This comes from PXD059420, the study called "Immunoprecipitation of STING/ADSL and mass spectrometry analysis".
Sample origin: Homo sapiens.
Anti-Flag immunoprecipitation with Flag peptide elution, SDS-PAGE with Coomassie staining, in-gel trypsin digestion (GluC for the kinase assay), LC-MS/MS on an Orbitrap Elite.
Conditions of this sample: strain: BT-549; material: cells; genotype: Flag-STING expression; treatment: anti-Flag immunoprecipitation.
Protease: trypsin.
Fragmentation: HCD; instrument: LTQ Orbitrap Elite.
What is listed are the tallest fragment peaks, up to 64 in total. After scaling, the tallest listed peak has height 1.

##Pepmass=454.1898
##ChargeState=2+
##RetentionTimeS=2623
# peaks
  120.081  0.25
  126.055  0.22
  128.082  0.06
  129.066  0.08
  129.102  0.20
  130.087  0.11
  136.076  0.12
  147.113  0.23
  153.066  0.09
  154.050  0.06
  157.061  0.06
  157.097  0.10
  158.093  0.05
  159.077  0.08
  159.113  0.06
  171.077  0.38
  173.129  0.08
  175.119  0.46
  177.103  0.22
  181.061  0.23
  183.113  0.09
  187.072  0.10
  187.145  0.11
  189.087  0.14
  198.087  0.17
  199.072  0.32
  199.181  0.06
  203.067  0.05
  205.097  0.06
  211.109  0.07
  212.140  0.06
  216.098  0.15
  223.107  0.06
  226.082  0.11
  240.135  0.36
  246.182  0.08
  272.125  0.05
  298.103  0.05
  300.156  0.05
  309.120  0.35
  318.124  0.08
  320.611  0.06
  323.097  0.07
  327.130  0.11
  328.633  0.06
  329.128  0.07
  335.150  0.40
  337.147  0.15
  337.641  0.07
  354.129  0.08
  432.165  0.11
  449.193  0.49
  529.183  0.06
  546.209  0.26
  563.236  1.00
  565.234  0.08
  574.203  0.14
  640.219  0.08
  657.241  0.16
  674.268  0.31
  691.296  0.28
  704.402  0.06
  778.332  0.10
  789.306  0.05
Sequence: ESQNNC(cam)R
Estimated probability: 0.99
Modified residues: carbamidomethylation on C6 | Cleavages seen: 6 of 6 | Source protein: Stimulator of interferon genes protein (STING1, Q86WV6) | Location: 304-310 | Peptide ends: one end was not made by the enzyme | Stretches of unproven order: none
Peak labels: 158.093: y1-NH3+; 175.119: y1+; 189.087: a2+; 198.087: internal SQ-H2O; 199.072: b2-H2O+; 216.098: internal SQ; 318.124: y2-NH3+; 327.130: b3-H2O+; 335.150: y2+; 337.641: y5-NH3++; 432.165: y3-NH3+; 449.193: y3+; 546.209: y4-NH3+; 563.236: y4+; 674.268: y5-NH3+; 691.296: y5+; 778.332: y6+